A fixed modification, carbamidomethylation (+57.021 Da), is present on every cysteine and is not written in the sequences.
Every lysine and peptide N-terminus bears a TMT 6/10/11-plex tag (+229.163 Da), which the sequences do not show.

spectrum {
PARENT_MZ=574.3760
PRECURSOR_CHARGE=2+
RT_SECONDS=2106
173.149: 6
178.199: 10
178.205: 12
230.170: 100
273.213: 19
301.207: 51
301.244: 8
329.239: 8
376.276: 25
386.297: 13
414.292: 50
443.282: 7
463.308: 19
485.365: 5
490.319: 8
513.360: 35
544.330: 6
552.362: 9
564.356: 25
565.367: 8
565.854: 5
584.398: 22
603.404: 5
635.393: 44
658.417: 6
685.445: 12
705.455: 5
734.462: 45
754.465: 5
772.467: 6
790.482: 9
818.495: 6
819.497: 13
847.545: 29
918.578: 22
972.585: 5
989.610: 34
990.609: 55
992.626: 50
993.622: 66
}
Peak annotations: 230.170 cleaved tag | 273.213 a1 | 301.207 b1 | 376.276 y1 | 386.297 a2 | 414.292 b2 | 463.308 y2 | 485.365 a3 | 513.360 b3 | 564.356 y3 | 565.367 parent-H2O 2+ | 584.398 b4 | 635.393 y4 | 685.445 b5 | 734.462 y5 | 754.465 b6-H2O | 847.545 y6
Best match: AIVATSK
Conf.: 99%
Precursor error: -0.3 ppm
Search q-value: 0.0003

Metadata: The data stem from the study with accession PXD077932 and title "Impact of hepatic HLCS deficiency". Sampled organism(s): Mus musculus. Sample conditions: run type: fraction series; material: liver; genotype: Hlcs floxed; time: 24 h fasted; tmt mix: eGFP-injected control and iCre-injected Hlcs liver knockout; fraction: 10. Peptides were generated by digestion with trypsin. Instrument = Orbitrap Fusion Lumos; fragmentation = HCD.